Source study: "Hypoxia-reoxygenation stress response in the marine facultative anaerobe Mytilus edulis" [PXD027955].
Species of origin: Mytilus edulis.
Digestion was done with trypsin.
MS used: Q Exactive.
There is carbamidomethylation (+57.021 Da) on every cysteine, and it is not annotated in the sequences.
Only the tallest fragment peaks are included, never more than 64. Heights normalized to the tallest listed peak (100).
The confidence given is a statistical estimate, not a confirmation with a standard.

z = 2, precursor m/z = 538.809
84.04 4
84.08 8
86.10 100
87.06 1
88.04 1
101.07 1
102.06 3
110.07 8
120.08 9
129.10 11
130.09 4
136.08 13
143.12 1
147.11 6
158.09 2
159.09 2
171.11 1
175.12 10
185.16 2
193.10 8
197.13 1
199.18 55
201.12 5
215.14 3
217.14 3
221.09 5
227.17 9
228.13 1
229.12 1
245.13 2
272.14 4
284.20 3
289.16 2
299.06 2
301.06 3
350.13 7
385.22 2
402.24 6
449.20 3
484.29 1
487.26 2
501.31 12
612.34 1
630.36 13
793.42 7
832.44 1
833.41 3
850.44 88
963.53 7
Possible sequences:
  LIGYEVINR, probability 99%
Mods: none | Molecular formula: C49H81N13O14 | Calculated mass: 1075.6026 Da | Explained intensity: 84% | Backbone bonds with an ion: 8 of 8 | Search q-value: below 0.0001 | Species: Mytilus edulis
Fragment matches:
ion	m/z
imm E-H2O	84.04
imm L/I	86.10
imm N	87.06
imm E	102.06
imm Y	136.08
int IG-CO	143.12
y1-NH3	158.09
int IG	171.11
y1	175.12
int GY-CO	193.10
a2	199.18
int EV-CO	201.12
int GY	221.09
b2	227.17
int IN	228.13
int EV	229.12
y2-NH3	272.14
b3	284.20
y2	289.16
int GYE	350.13
y3-NH3	385.22
y3	402.24
int GYEV	449.20
y4-NH3	484.29
y4	501.31
y5-H2O	612.34
y5	630.36
y6	793.42
y7-H2O	832.44
y7-NH3	833.41
y7	850.44
y8	963.53